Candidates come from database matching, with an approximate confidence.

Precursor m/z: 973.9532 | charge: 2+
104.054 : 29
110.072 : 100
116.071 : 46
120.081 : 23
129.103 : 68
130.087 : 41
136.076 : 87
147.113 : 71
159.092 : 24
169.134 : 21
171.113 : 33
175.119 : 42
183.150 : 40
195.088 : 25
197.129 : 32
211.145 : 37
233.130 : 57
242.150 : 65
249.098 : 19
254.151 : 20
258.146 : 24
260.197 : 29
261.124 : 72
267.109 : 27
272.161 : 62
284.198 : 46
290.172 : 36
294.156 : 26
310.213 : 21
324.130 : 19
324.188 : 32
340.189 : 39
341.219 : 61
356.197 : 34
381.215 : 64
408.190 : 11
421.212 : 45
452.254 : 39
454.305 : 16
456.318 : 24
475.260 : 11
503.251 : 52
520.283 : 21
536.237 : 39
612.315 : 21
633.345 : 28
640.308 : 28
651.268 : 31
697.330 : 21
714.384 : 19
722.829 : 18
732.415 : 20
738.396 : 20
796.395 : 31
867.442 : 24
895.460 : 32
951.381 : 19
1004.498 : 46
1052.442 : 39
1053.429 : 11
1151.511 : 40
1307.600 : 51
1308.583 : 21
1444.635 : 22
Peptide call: YPIEHGVVTNWDDME(me)K
Est. probability: 90%
Intensity explained: 62%
Species: Neurospora crassa
Order taken from the database: Y1-P2, I3-E4, N10-W11
Peaks accounted for: 110.072 -> immonium H; 136.076 -> immonium Y; 261.124 -> b2+; 147.113 -> y1+; 129.103 -> y1-H2O+; 272.161 -> y2-H2O+; 233.130 -> a2+; 503.251 -> b4+; 1307.600 -> y11+; 421.212 -> y3+; 130.087 -> y1-NH3+; 183.150 -> int(PI-CO); 1151.511 -> y9+; 340.189 -> int(PIE); 1052.442 -> y8+; 536.237 -> y4+; 211.145 -> int(PI); 290.172 -> y2+; 356.197 -> b3-H2O+; 895.460 -> b8+; 796.395 -> b7+; 651.268 -> y5+; 104.054 -> immonium M; 640.308 -> b5+; 267.109 -> int(EH); 294.156 -> int(HGV); 195.088 -> int(HG); 159.092 -> immonium W; 1444.635 -> y12+; 612.315 -> a5+; 697.330 -> b6+; 324.130 -> int(EHG); 951.381 -> y7+; 249.098 -> int(EH-H2O); 722.829 -> y12++

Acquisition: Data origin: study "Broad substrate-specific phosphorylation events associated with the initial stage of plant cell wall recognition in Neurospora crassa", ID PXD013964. Species: Neurospora crassa. The sample: strain: FGSC 2489; genotype: wild type; medium: Vogel's salts, pre-grown on 2% sucrose; treatment: cellobiose; dose: 0.5%; time: 2 minute. Proteolytic enzyme: trypsin. Tandem mass spectra were obtained on Q Exactive.